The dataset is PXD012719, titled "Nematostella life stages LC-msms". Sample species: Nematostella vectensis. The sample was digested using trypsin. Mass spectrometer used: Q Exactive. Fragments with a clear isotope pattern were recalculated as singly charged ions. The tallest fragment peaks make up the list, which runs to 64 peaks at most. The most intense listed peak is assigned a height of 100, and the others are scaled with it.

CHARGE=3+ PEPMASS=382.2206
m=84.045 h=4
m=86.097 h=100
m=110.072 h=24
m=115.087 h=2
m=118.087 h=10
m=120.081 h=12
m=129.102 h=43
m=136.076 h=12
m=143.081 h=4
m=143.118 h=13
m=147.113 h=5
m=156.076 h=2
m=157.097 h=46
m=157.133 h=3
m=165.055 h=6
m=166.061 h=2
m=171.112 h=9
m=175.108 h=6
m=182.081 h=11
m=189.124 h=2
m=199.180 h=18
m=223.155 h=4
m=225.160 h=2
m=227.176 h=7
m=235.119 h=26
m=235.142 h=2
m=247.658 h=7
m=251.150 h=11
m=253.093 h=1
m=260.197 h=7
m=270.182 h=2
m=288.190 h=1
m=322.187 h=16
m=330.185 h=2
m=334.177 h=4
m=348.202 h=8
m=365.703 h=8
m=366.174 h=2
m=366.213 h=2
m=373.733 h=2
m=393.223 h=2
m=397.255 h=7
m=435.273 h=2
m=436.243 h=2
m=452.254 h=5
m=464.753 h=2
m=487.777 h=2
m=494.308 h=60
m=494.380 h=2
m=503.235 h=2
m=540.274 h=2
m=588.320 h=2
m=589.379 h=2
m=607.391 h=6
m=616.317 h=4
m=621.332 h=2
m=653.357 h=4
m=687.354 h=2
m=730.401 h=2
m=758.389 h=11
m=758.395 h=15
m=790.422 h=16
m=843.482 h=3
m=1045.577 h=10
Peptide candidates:
- VAALHLDHLGV [firm, 99%]
Modifications: none
Calculated monoisotopic mass: 1143.6400 Da
Intensity explained: 45%
Backbone bonds with an ion: 9 of 10
Protein match: Adenosylhomocysteinase (NEMVEDRAFT_v1g234207, A7RME1)
Measured neutral mass: 1143.640 Da
Termini: one end was not made by the enzyme
Order not fixed by the main ion series: D7-H8
Labelled peaks:
m=84.045 h=4 "unassigned"
m=86.097 h=100 "immonium L/I"
m=110.072 h=24 "immonium H"
m=115.087 h=2 "unassigned"
m=118.087 h=10 "y1"
m=120.081 h=12 "unassigned"
m=129.102 h=43 "unassigned"
m=136.076 h=12 "unassigned"
m=143.081 h=4 "unassigned"
m=143.118 h=13 "a2"
m=147.113 h=5 "unassigned"
m=156.076 h=2 "unassigned"
m=157.097 h=46 "y2-H2O"
m=157.133 h=3 "unassigned"
m=165.055 h=6 "unassigned"
m=166.061 h=2 "unassigned"
m=171.112 h=9 "b2"
m=175.108 h=6 "y2"
m=182.081 h=11 "unassigned"
m=189.124 h=2 "unassigned"
m=199.180 h=18 "unassigned"
m=223.155 h=4 "unassigned"
m=225.160 h=2 "unassigned"
m=227.176 h=7 "unassigned"
m=235.119 h=26 "unassigned"
m=235.142 h=2 "unassigned"
m=247.658 h=7 "unassigned"
m=251.150 h=11 "unassigned"
m=253.093 h=1 "unassigned"
m=260.197 h=7 "unassigned"
m=270.182 h=2 "y3-H2O"
m=288.190 h=1 "y3"
m=322.187 h=16 "int. ALH"
m=330.185 h=2 "unassigned"
m=334.177 h=4 "unassigned"
m=348.202 h=8 "unassigned"
m=365.703 h=8 "unassigned"
m=366.174 h=2 "int. HLD"
m=366.213 h=2 "unassigned"
m=373.733 h=2 "unassigned"
m=393.223 h=2 "int. AALH"
m=397.255 h=7 "unassigned"
m=435.273 h=2 "int. ALHL"
m=436.243 h=2 "unassigned"
m=452.254 h=5 "y8++"
m=464.753 h=2 "unassigned"
m=487.777 h=2 "y9++"
m=494.308 h=60 "unassigned"
m=494.380 h=2 "unassigned"
m=503.235 h=2 "int. HLDH"
m=540.274 h=2 "y5"
m=588.320 h=2 "unassigned"
m=589.379 h=2 "unassigned"
m=607.391 h=6 "unassigned"
m=616.317 h=4 "unassigned"
m=621.332 h=2 "unassigned"
m=653.357 h=4 "y6"
m=687.354 h=2 "unassigned"
m=730.401 h=2 "unassigned"
m=758.389 h=11 "unassigned"
m=758.395 h=15 "unassigned"
m=790.422 h=16 "y7"
m=843.482 h=3 "unassigned"
m=1045.577 h=10 "y10"